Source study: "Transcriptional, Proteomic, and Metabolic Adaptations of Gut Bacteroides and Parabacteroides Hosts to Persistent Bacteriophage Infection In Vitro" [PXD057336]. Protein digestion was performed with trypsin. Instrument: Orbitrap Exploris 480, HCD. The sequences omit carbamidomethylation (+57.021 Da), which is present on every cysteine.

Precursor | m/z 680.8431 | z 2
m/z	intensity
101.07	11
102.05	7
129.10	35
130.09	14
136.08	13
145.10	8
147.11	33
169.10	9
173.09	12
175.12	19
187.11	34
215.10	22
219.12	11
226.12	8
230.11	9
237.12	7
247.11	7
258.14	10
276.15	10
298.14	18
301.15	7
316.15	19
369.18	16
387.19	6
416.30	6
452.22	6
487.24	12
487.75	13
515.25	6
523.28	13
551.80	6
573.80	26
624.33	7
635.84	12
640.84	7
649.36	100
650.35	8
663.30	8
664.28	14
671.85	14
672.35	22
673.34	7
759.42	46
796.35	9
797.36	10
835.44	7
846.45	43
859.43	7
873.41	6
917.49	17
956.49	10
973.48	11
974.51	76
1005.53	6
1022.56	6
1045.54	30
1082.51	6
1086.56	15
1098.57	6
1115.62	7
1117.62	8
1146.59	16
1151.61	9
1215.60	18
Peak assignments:
internal TA-28	145.10
internal TA	173.09
y1	175.12
a2	187.11
b2	215.10
internal TAG	230.11
b3-18	298.14
internal TAGA	301.15
b3	316.15
b4-18	369.18
b4	387.19
y3	416.30
y9^2	487.75
b6	515.25
y10^2	523.28
y11^2	573.80
precursor-18^2	671.85
precursor-18^2 iso1	672.35
y6	759.42
y7	846.45
y8	917.49
y9	974.51
y10	1045.54
y11	1146.59
Sequence: N(deam)VTAGASPMDIKR, 0.98
Precursor mass error: -7.3 ppm
Intensity explained: 50%
Bond coverage: 8 of 12
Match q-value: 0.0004
Measured neutral mass: 1359.672 Da
Order not shown by the fragments: N1-V2, P8-D10, I11-K12